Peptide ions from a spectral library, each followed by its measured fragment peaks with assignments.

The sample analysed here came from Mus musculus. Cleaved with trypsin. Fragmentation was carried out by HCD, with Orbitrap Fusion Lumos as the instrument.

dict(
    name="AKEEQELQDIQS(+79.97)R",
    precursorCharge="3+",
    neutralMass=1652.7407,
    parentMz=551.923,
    moz=[136.076, 147.113, 175.119, 200.139, 201.124, 205.072, 215.138, 226.119, 239.114, 241.082, 242.150, 244.093, 251.103, 267.109, 279.098, 311.172, 337.190, 355.174, 355.684, 372.201, 372.223, 394.126, 430.172, 438.188, 465.249, 470.240, 485.285, 498.750, 508.255, 509.224, 518.904, 519.246, 527.291, 527.543, 527.793, 529.768, 532.051, 556.219, 574.229, 580.259, 583.271, 586.286, 600.311, 607.266, 629.364, 659.315, 669.301, 687.319, 697.317, 698.292, 710.361, 711.341, 715.327, 728.366, 785.315, 792.427, 808.330, 809.321, 810.407, 826.328, 828.411, 862.427, 941.354, 1071.506],
    y=[51, 29, 22, 16, 15, 10, 13, 20, 12, 10, 10, 12, 16, 39, 12, 9, 11, 13, 11, 33, 31, 27, 9, 10, 9, 19, 57, 40, 12, 18, 18, 13, 12, 12, 12, 19, 9, 13, 12, 29, 14, 16, 100, 13, 28, 17, 18, 17, 17, 52, 14, 64, 67, 32, 14, 29, 8, 23, 9, 49, 23, 21, 28, 13],
    ion=["", "", "y1", "b2", "", "", "", "", "", "", "", "", "", "", "", "b3-H2O", "", "", "", "y3-H3PO4", "", "", "", "", "", "", "y4-H3PO4", "", "", "", "", "", "", "", "", "", "", "", "", "", "y4", "b5", "y5-H3PO4", "", "", "", "", "", "b6-H2O", "y5", "", "", "b6", "y6-H3PO4", "", "", "y6-H2O", "y6-NH3", "b7-H2O", "", "b7", "", "", "b9"]
)
Estimated confidence: 99%